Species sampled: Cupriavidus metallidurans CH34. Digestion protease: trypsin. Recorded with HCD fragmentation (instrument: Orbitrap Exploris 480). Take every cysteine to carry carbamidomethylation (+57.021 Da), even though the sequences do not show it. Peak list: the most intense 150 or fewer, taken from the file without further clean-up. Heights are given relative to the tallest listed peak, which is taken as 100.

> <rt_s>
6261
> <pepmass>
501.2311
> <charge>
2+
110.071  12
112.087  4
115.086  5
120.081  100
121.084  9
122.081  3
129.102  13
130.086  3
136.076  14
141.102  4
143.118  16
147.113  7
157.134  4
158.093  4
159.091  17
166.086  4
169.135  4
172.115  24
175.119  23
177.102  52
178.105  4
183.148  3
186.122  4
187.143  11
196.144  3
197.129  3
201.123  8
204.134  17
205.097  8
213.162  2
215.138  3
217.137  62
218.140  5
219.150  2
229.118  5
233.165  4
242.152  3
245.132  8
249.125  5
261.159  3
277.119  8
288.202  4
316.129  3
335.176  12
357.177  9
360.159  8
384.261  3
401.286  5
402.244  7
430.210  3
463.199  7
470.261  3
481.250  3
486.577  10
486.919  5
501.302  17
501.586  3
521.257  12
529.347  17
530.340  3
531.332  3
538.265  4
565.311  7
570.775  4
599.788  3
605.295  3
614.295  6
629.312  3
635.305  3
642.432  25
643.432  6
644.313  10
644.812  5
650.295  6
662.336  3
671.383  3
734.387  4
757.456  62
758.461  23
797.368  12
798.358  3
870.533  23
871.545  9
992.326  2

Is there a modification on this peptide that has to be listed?
No, none to report.

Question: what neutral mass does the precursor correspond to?
Using (m/z − 1.00728) × 2, the mass is 1000.448 Da.

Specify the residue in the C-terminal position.
K = lysine.

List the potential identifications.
{"GFFEWMGK": "99%"}

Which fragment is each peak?
| m/z | ion |
|---|---|
| 120.081 | F immonium |
| 121.084 | F immonium isotope |
| 129.102 | y1-H2O |
| 130.086 | y1-NH3 |
| 147.113 | y1 |
| 159.091 | W immonium |
| 177.102 | a2 |
| 178.105 | a2 isotope |
| 186.122 | y2-H2O |
| 204.134 | y2 |
| 205.097 | b2 |
| 335.176 | y3 |
| 463.199 | b4-H2O |
| 521.257 | y4 |
| 650.295 | y5 |
| 797.368 | y6 |
Probable co-eluting peptide: MLDIQLLR (2+, m/z 501.29): y1 175.119, b2 245.132, y2 288.202, b3 360.159, y3 401.286, y4 529.347, y5 642.432, y6 757.456